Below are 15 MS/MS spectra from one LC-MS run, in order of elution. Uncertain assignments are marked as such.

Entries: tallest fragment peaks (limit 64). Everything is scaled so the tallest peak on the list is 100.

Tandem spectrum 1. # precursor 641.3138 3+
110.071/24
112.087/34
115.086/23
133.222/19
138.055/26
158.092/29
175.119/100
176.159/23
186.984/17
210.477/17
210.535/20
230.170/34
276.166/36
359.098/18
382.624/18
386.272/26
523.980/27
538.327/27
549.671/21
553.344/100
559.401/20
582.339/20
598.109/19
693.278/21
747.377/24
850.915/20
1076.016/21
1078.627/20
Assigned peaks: none
Possible peptides: not identified
Neutral mass: 1920.920 Da

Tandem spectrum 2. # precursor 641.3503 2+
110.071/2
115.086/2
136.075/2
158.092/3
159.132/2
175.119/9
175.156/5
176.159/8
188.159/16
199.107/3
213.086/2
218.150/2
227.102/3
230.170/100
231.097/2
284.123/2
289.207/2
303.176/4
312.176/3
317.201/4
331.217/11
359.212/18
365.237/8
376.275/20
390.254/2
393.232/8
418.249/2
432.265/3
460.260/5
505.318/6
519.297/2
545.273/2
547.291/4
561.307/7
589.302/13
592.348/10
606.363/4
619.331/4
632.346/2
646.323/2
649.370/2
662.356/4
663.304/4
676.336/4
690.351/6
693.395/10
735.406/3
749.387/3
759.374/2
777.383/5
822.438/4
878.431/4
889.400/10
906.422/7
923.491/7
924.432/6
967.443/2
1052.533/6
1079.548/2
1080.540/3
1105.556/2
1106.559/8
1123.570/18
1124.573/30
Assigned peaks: 376.275 y1; 505.318 y2; 592.348 y3; 693.395 y4; 822.438 y5; 923.491 y6; 359.212 b1; 460.260 b2; 589.302 b3; 690.351 b4; 777.383 b5; 906.422 b6; 759.374 b5-H2O; 331.217 a1; 432.265 a2; 561.307 a3; 662.356 a4; 749.387 a5; 878.431 a6; 632.346 precursor-H2O 2+; 230.170 cleaved tag
Possible peptides:
1) [+229.1629]-ETETSEK[+229.1629] [90%]
Monoisotopic mass: 1280.6866 Da | Error: -0.4 ppm | Intensity explained: 54% | Backbone bonds with an ion: 6 of 6 | Neutral mass: 1280.686 Da

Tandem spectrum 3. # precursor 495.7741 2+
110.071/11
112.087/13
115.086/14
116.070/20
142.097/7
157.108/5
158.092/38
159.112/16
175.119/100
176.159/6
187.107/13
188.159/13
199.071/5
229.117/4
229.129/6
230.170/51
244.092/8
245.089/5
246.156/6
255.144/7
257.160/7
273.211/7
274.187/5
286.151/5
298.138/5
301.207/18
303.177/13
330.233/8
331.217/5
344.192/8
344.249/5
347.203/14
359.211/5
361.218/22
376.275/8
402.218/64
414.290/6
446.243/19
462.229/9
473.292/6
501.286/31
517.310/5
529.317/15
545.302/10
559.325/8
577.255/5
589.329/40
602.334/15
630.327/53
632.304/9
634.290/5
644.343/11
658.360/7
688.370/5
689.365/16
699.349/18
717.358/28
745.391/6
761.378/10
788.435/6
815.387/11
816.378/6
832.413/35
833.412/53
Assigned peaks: 175.119 y1; 274.187 y2; 361.218 y3; 589.329 y5; 402.218 b2; 501.286 b3; 630.327 b4; 717.358 b5; 157.108 y1-H2O; 158.092 y1-NH3; 257.160 y2-NH3; 344.192 y3-NH3; 699.349 b5-H2O; 473.292 a3; 602.334 a4; 689.365 a5; 159.112 int SV-CO; 187.107 int SV; 229.117 int VE; 112.087 imm. R-NH3; 230.170 cleaved tag
Possible peptides:
1) [+229.1629]-GDVESVR [70%]
2) [+229.1629]-ALDDTAR [5%]
More than one sequence is compatible with the scan.
Neutral mass: 989.534 Da

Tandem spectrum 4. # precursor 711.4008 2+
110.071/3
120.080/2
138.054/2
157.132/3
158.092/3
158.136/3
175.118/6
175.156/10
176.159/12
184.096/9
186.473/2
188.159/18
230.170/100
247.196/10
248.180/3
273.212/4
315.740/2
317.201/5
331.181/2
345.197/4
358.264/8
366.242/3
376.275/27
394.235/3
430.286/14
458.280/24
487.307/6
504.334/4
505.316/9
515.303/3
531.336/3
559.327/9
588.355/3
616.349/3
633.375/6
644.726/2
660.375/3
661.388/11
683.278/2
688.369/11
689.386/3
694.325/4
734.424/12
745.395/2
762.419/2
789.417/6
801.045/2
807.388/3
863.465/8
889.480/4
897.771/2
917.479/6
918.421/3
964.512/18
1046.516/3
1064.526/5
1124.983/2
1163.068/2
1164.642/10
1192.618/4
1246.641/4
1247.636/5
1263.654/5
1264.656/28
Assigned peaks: 376.275 y1; 505.316 y2; 633.375 y3; 762.419 y4; 531.336 b3; 660.375 b4; 789.417 b5; 917.479 b6; 1046.516 b7; 358.264 y1-H2O; 487.307 y2-H2O; 616.349 y3-NH3; 745.395 y4-NH3; 889.480 a6; 230.170 cleaved tag
Possible peptides:
1) [+229.1629]-TLSEEQEK[+229.1629] [70%]
Neutral mass: 1420.787 Da

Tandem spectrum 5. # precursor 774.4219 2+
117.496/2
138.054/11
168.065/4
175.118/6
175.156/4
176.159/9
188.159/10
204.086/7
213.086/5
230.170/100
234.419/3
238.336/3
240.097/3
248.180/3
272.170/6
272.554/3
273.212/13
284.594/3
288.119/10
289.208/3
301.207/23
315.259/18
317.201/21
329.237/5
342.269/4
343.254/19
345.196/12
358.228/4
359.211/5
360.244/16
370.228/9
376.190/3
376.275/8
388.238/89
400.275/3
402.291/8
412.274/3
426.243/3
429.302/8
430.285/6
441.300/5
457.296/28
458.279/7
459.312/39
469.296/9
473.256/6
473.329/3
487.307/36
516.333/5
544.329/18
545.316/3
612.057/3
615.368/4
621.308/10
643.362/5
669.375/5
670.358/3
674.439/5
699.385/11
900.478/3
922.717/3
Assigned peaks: none
Possible peptides: unidentified
Neutral mass: 1546.829 Da

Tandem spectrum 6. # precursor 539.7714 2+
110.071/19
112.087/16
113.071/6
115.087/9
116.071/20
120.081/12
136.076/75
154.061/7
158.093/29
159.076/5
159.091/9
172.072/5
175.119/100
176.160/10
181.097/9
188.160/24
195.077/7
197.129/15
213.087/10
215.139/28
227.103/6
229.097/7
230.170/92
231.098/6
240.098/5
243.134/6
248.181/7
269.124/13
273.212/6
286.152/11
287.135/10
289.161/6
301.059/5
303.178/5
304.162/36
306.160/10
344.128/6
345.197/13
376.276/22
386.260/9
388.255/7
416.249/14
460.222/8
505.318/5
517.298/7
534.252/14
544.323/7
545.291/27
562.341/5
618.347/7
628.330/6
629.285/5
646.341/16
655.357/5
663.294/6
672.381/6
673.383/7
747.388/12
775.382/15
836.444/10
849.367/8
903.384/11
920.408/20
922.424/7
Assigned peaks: none
Possible peptides: unassigned
Neutral mass: 1077.528 Da

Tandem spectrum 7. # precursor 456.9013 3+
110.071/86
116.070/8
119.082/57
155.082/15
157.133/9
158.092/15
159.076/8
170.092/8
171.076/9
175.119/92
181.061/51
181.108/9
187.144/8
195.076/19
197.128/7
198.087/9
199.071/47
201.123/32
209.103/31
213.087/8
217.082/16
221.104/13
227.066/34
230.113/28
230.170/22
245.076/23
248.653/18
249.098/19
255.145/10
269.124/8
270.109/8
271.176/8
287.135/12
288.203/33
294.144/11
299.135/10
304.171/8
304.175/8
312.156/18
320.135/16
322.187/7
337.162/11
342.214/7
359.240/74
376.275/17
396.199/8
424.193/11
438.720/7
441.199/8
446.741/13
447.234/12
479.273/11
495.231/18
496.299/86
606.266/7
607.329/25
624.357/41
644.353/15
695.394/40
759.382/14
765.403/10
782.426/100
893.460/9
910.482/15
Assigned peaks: none
Possible peptides: none found
Neutral mass: 1367.682 Da

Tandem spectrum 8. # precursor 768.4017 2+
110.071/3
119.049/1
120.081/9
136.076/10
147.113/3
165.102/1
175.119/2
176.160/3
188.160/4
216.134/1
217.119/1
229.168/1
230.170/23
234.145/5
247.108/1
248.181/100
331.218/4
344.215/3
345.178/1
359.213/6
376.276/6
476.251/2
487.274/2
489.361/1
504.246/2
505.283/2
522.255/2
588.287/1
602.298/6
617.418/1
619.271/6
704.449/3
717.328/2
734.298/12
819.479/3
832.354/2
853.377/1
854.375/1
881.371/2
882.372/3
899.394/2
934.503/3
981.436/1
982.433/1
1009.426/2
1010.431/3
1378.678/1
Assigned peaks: none
Possible peptides: unassigned
Neutral mass: 1534.789 Da

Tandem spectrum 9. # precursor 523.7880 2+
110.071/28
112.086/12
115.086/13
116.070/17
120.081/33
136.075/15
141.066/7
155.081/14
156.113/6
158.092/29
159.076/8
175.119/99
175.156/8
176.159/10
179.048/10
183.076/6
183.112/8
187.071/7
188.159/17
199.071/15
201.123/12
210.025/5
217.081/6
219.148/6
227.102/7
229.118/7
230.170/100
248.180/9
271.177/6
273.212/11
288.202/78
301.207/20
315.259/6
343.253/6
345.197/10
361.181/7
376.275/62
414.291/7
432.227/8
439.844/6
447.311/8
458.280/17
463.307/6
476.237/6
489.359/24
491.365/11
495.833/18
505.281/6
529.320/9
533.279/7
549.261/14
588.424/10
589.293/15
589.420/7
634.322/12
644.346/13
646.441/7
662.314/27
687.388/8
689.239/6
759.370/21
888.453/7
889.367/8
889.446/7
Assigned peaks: 175.119 y1; 288.202 y2; 301.207 b1; 414.291 b2; 529.320 b3; 644.346 b4; 759.370 b5; 158.092 y1-NH3; 271.177 y2-NH3; 273.212 a1; 112.086 imm. R-NH3; 230.170 cleaved tag
Possible peptides:
1) [+229.1629]-ALDDDIR [75%]
Neutral mass: 1045.561 Da

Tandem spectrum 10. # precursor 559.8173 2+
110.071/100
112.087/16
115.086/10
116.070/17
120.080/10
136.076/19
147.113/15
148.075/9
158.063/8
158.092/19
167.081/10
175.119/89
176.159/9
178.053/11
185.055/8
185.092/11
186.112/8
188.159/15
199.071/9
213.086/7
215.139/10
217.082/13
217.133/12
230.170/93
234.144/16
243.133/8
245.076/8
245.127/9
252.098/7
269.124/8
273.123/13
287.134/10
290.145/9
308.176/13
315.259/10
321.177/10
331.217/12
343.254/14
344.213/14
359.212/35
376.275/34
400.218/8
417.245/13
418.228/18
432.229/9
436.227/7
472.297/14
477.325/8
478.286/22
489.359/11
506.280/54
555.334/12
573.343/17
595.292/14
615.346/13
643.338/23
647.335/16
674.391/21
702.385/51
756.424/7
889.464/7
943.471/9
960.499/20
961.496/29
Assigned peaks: 175.119 y1; 417.245 y3; 647.335 y5; 343.254 b1; 472.297 b2; 573.343 b3; 702.385 b4; 158.092 y1-NH3; 287.134 y2-NH3; 400.218 y3-NH3; 555.334 b3-H2O; 315.259 a1; 674.391 a4; 112.087 imm. R-NH3; 230.170 cleaved tag
Possible peptides:
1) [+229.1629]-LETEIER [25%]
2) [+229.1629]-LETELER [25%]
I/L variants: identical fragment masses.
Neutral mass: 1117.620 Da

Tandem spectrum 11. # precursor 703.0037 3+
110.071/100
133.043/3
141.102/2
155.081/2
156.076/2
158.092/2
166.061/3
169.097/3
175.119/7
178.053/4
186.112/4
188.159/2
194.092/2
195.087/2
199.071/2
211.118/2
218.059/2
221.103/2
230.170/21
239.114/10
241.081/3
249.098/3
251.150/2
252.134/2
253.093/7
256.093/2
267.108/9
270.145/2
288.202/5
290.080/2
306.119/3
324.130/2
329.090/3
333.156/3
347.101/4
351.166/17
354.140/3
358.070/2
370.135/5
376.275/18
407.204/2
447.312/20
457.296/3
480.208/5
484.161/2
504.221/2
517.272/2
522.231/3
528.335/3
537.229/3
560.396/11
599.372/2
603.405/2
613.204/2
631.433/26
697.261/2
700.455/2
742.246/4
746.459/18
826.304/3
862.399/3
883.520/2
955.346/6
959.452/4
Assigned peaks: none
Possible peptides: not identified
Neutral mass: 2105.989 Da

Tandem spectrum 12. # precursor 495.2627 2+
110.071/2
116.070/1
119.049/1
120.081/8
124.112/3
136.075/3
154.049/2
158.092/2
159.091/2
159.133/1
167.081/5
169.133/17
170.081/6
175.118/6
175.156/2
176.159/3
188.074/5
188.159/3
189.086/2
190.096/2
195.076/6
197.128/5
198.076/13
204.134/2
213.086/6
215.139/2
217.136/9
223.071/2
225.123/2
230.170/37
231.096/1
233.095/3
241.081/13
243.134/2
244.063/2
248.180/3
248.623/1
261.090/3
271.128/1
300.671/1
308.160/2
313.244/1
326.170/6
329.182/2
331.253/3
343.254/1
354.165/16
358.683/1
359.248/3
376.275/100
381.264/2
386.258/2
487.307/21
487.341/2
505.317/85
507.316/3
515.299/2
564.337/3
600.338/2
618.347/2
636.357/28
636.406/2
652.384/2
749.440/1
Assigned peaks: none
Possible peptides: unknown
Neutral mass: 988.511 Da

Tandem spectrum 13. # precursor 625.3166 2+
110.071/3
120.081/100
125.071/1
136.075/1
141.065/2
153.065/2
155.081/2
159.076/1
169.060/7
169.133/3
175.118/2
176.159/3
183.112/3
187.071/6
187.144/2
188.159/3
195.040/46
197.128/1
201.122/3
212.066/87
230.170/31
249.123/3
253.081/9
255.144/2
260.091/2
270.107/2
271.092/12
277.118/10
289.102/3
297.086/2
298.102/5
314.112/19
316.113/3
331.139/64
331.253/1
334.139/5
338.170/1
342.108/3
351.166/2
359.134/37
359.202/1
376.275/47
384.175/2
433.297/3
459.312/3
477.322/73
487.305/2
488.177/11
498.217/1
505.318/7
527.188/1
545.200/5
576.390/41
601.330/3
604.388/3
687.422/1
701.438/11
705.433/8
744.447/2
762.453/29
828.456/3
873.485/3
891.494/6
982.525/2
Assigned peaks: none
Possible peptides: none found
Neutral mass: 1248.619 Da

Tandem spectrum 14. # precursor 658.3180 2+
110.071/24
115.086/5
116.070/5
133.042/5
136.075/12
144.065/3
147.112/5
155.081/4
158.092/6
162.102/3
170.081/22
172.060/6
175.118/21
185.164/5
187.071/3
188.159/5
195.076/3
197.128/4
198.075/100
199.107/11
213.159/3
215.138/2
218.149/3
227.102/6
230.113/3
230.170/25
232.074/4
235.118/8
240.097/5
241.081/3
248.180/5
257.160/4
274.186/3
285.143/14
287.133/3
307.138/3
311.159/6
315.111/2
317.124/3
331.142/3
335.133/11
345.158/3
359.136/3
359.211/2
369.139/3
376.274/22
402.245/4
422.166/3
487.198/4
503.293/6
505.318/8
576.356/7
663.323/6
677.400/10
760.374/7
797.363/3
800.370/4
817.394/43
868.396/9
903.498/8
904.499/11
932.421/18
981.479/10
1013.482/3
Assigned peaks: none
Possible peptides: unidentified
Neutral mass: 1314.621 Da

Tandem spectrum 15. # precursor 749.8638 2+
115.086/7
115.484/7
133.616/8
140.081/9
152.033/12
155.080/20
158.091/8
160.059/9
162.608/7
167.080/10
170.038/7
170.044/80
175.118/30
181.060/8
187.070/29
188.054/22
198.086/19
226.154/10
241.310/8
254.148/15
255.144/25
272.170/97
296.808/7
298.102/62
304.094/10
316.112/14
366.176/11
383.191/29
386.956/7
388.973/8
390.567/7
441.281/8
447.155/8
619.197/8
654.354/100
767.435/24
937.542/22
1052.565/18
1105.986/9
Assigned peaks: none
Possible peptides: no reliable match
Neutral mass: 1497.713 Da

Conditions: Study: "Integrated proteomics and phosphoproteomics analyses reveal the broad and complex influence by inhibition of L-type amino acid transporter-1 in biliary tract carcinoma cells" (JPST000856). organism=Homo sapiens. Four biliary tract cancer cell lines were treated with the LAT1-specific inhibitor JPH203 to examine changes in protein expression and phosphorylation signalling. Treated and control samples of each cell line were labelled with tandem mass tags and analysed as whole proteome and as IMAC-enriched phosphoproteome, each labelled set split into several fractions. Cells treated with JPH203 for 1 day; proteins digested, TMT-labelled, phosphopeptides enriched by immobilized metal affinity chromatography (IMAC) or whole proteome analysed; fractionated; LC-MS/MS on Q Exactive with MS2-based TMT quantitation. The sample: strain: KKU-100; material: biliary tract cancer cells; extract: whole proteome. Enzyme used for proteolysis: trypsin. Acquired on Q Exactive.